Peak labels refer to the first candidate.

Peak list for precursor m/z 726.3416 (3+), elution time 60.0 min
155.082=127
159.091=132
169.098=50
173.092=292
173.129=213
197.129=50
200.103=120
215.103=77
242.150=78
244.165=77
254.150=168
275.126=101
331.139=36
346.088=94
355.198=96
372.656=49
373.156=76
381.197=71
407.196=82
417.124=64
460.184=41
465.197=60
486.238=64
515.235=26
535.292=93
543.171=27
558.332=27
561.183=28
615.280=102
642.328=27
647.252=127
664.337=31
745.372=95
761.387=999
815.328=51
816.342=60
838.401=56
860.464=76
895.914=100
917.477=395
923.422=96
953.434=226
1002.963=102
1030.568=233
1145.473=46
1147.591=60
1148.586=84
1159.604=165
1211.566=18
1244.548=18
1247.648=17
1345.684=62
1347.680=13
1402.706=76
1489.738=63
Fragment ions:
  155.08 b2-H2O+
  159.09 immonium W
  173.09 b2+
  197.13 int VP
  215.10 int VD
  244.17 a3+
  254.15 b3-H2O+
  331.14 int SGW
  346.09 int DDD
  355.20 int PEK
  381.20 y6++
  407.20 y3+
  417.12 int DDDA
  460.18 int SGWE
  486.24 int GWEL
  535.29 y4+
  615.28 int PEKME
  664.34 y5+
  745.37 y13++
  761.39 y6+
  838.40 y15++
  860.46 y7+
  895.91 y16++
  917.48 y8+
  953.43 y17++
  1002.96 y18++
  1030.57 y9+
  1159.60 y10+
  1345.68 y11+
  1402.71 y12+
  1489.74 y13+
Best match: ATVDDDASGWELGVPEKMEK, probability 0.99
Modified residues: none
Monoisotopic mass: 2175.9994 Da
Bonds covered: 15 of 19

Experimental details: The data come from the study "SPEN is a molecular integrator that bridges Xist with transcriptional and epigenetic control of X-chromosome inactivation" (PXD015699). Sample: Mus musculus. Sample details: material: nuclear extract; extract: GFP-trap immunoprecipitate. Digested with trypsin. MS/MS on Q Exactive HF-X, fragmentation by HCD.